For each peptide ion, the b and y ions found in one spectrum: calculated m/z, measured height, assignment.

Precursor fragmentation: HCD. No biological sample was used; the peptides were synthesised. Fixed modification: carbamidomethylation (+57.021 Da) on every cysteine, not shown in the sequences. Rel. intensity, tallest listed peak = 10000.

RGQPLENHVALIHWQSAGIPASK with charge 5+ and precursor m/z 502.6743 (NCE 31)
147.11 = 2321 = y1; 201.62 = 7915 = y4++; 214.13 = 570 = b2; 234.14 = 2996 = y2; 305.18 = 2502 = y3;
342.19 = 3914 = b3; 402.23 = 10000 = y4; 466.74 = 3064 = b8++; 489.27 = 844 = b13+++; 516.27 = 2004 = b9++;
551.30 = 618 = b14+++; 551.79 = 1246 = b10++; 572.34 = 905 = y6; 593.98 = 2839 = b15+++; 608.33 = 1703 = b11++;
623.00 = 3179 = b16+++; 646.67 = 569 = b17+++; 653.35 = 1051 = y18+++; 664.88 = 1171 = b12++; 665.68 = 4561 = b18+++;
681.37 = 615 = b6; 733.40 = 1776 = b13++; 795.41 = 976 = b7; 932.47 = 629 = b8; 998.02 = 1545 = b18++

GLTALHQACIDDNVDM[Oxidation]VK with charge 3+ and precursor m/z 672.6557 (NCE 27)
147.11 = 1389 = y1; 171.11 = 5024 = b2; 246.18 = 1038 = y2; 272.16 = 2466 = b3; 304.16 = 135 = y5++;
343.20 = 715 = b4; 361.18 = 190 = y6++; 393.22 = 1852 = y3; 396.72 = 1323 = b8++; 418.69 = 282 = y7++;
456.28 = 339 = b5; 476.21 = 450 = y8++; 476.74 = 3191 = b9++; 508.24 = 7603 = y4; 532.75 = 706 = y9++;
533.28 = 720 = b10++; 590.79 = 592 = b11++; 593.34 = 756 = b6; 607.31 = 3860 = y5; 612.77 = 794 = y10++;
648.31 = 640 = b12++; 705.33 = 539 = b13++; 712.31 = 94 = y12++; 721.35 = 3748 = y6; 754.86 = 811 = b14++;
780.84 = 2015 = y13++; 792.44 = 3396 = b8; 812.38 = 99 = b15++; 836.38 = 5332 = y7; 837.38 = 3630 = y14++;
872.90 = 2522 = y15++; 885.89 = 103 = b16++; 923.43 = 7603 = y16++; 935.43 = 952 = b17++; 951.41 = 10000 = y8;
1064.49 = 2522 = y9; 1180.58 = 489 = b11; 1224.52 = 794 = y10; 1295.56 = 831 = y11; 1295.60 = 831 = b12;
1409.65 = 183 = b13; 1423.62 = 318 = y12

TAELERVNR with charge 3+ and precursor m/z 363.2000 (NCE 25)
173.09 = 1100 = b2; 175.12 = 235 = y1; 272.67 = 367 = y4++; 289.16 = 93 = y2; 302.13 = 80 = b3;
337.19 = 289 = y5++; 388.23 = 118 = y3; 393.73 = 1813 = y6++; 415.22 = 4 = b4; 457.24 = 9 = b8++;
458.25 = 10000 = y7++; 493.77 = 7305 = y8++; 544.33 = 7 = y4; 673.37 = 11 = y5

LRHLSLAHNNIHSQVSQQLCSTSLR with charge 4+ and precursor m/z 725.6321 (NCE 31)
175.12 = 1681 = y1; 270.19 = 465 = b2; 362.18 = 943 = y6++; 375.24 = 884 = y3; 464.78 = 636 = b8++;
469.60 = 435 = b12+++; 476.28 = 1155 = y4; 498.61 = 774 = b13+++; 521.80 = 453 = b9++; 541.29 = 3611 = b14+++;
563.31 = 4436 = y5; 574.32 = 2800 = b15+++; 578.82 = 984 = b10++; 590.29 = 437 = y10++; 603.33 = 2092 = b16+++;
635.36 = 1250 = b11++; 646.01 = 2827 = b17+++; 688.70 = 3088 = b18+++; 703.89 = 1144 = b12++; 723.35 = 10000 = y6;
747.37 = 1198 = y13++; 791.49 = 1065 = b7; 811.44 = 2147 = b14++; 836.43 = 8550 = y7; 860.97 = 2537 = b15++;
904.49 = 1338 = b16++; 964.49 = 2773 = y8; 968.52 = 2097 = b17++; 1032.55 = 1859 = b18++; 1092.55 = 758 = y9;
1179.58 = 1199 = y10

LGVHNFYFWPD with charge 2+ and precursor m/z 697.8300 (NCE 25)
134.04 = 299 = y1; 231.10 = 10000 = y2; 417.18 = 1141 = y3; 582.78 = 284 = b9++; 631.31 = 564 = b10++;
831.41 = 518 = b7; 978.48 = 2135 = b8; 1164.56 = 5142 = b9

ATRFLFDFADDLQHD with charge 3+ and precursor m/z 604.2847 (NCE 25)
134.04 = 437 = y1; 173.09 = 301 = b2; 271.10 = 2505 = y2; 329.19 = 417 = b3; 371.65 = 372 = y6++;
399.16 = 1063 = y3; 407.17 = 677 = y7++; 426.22 = 2852 = b7++; 476.26 = 393 = b4; 480.71 = 1421 = y8++;
499.76 = 2573 = b8++; 512.25 = 1576 = y4; 535.28 = 874 = b9++; 589.35 = 2292 = b5; 592.79 = 486 = b10++;
627.27 = 2942 = y5; 736.41 = 2483 = b6; 742.30 = 10000 = y6; 813.34 = 6548 = y7; 851.44 = 7974 = b7;
960.41 = 1461 = y8; 998.51 = 2766 = b8; 1075.43 = 1130 = y9; 1299.60 = 307 = b11

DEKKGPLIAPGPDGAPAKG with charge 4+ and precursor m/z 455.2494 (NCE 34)
186.62 = 4141 = y4++; 204.13 = 5298 = y2; 222.13 = 161 = y5++; 245.08 = 1186 = b2; 275.17 = 1992 = y3;
318.19 = 27 = b9+++; 328.17 = 54 = b6++; 356.68 = 1385 = y8++; 369.54 = 34 = b11+++; 372.22 = 10000 = y4;
373.17 = 70 = b3; 384.72 = 174 = b7++; 433.72 = 87 = y10++; 441.26 = 331 = b8++; 443.26 = 443 = y5;
476.78 = 1874 = b9++; 500.28 = 1527 = y6; 525.30 = 323 = b10++; 525.31 = 323 = y17+++; 553.81 = 4739 = b11++;
558.29 = 138 = b5; 568.32 = 175 = y18+++; 602.34 = 86 = b12++; 615.31 = 1257 = y7; 655.34 = 72 = b6;
659.85 = 106 = b13++; 688.36 = 325 = b14++; 712.36 = 146 = y8; 768.43 = 161 = b7; 881.51 = 325 = b8;
952.55 = 594 = b9; 1106.62 = 35 = b11

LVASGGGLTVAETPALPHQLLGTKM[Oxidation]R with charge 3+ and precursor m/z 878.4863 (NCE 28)
175.12 = 899 = y1; 213.16 = 7480 = b2; 284.20 = 2527 = b3; 371.23 = 1015 = b4; 428.25 = 706 = b5;
542.29 = 1000 = b7; 598.83 = 2257 = y10++; 655.37 = 1732 = y11++; 655.38 = 1732 = b8; 721.40 = 663 = y6;
739.42 = 4790 = y13++; 756.43 = 1194 = b9; 789.94 = 3352 = y14++; 854.46 = 3474 = y15++; 889.98 = 10000 = y16++;
939.52 = 6128 = y17++; 990.04 = 10000 = y18++; 1046.58 = 1123 = y19++; 1075.09 = 1444 = y20++; 1103.60 = 2366 = y21++;
1132.11 = 4292 = y22++; 1175.63 = 3418 = y23++; 1196.66 = 2847 = y10; 1211.15 = 7705 = y24++; 1477.83 = 973 = y13

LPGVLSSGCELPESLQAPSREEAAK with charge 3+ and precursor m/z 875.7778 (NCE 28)
147.11 = 1537 = y1; 211.14 = 1427 = b2; 218.15 = 1236 = y2; 268.17 = 2454 = b3; 289.19 = 1357 = y3;
367.23 = 7544 = b4; 418.23 = 610 = y4; 444.23 = 1107 = y8++; 479.75 = 650 = y9++; 480.32 = 2356 = b5;
543.78 = 617 = y10++; 567.35 = 421 = b6; 600.32 = 414 = y11++; 643.84 = 1299 = y12++; 654.38 = 287 = b7;
703.37 = 173 = y6; 708.36 = 105 = y13++; 711.40 = 245 = b8; 756.89 = 5020 = y14++; 790.41 = 155 = y7;
813.43 = 1655 = y15++; 871.43 = 598 = b9; 877.95 = 829 = y16++; 887.46 = 5410 = y8; 957.96 = 1164 = y17++;
958.50 = 4060 = y9; 986.48 = 3262 = y18++; 1000.48 = 3098 = b10; 1029.99 = 4053 = y19++; 1073.51 = 10000 = y20++;
1086.55 = 2566 = y10; 1104.55 = 199 = b21++; 1113.56 = 3572 = b11; 1130.05 = 8413 = y21++; 1169.07 = 379 = b22++;
1179.58 = 593 = y22++; 1199.64 = 993 = y11; 1204.59 = 380 = b23++; 1208.09 = 3381 = y23++; 1240.11 = 299 = b24++;
1256.62 = 683 = y24++; 1286.67 = 1082 = y12; 1339.66 = 364 = b13; 1415.71 = 367 = y13; 1426.69 = 265 = b14;
1512.77 = 3623 = y14; 1539.77 = 107 = b15; 1625.85 = 324 = y15

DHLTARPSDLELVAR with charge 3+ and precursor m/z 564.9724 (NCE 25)
175.12 = 411 = y1; 253.09 = 5728 = b2; 345.22 = 311 = y3; 347.69 = 241 = b6++; 366.18 = 1837 = b3;
458.31 = 417 = y4; 497.24 = 406 = b9++; 613.85 = 1405 = y11++; 618.30 = 456 = b11++; 664.37 = 6812 = y12++;
720.91 = 10000 = y13++; 999.55 = 228 = y9

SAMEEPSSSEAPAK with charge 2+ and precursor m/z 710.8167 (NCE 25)
147.11 = 296 = y1; 159.08 = 375 = b2; 290.12 = 829 = b3; 315.20 = 1089 = y3; 386.24 = 527 = y4;
419.16 = 1163 = b4; 437.22 = 824 = y9++; 501.74 = 147 = y10++; 548.20 = 1322 = b5; 602.31 = 285 = y6;
631.78 = 859 = y12++; 689.35 = 320 = y7; 776.38 = 308 = y8; 873.43 = 10000 = y9; 1002.47 = 2303 = y10;
1106.43 = 288 = b11; 1131.52 = 1702 = y11; 1262.56 = 370 = y12

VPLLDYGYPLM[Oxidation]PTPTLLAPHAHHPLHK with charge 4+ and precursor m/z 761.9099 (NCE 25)
147.11 = 85 = y1; 197.13 = 91 = b2; 494.31 = 379 = y4; 523.63 = 917 = y14+++; 538.32 = 147 = b5;
589.67 = 797 = y16+++; 629.35 = 345 = y11++; 631.37 = 109 = y5; 638.68 = 895 = y17+++; 708.72 = 1004 = y19+++;
758.41 = 604 = b7; 784.94 = 6104 = y14++; 835.47 = 417 = y15++; 883.99 = 10000 = y16++; 921.47 = 4546 = b8;
957.51 = 1327 = y17++; 1073.58 = 676 = y9; 1131.61 = 1760 = b10; 1144.61 = 163 = y10; 1278.64 = 702 = b11

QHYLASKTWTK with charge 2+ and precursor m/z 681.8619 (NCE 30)
147.11 = 1635 = y1; 248.16 = 2389 = y2; 266.12 = 3276 = b2; 429.19 = 2473 = b3; 434.24 = 1127 = y3;
535.29 = 2155 = y4; 549.30 = 435 = y9++; 608.81 = 1115 = b10++; 617.83 = 2026 = y10++; 663.38 = 926 = y5;
750.41 = 2908 = y6; 821.45 = 5684 = y7; 934.54 = 5693 = y8; 1097.60 = 10000 = y9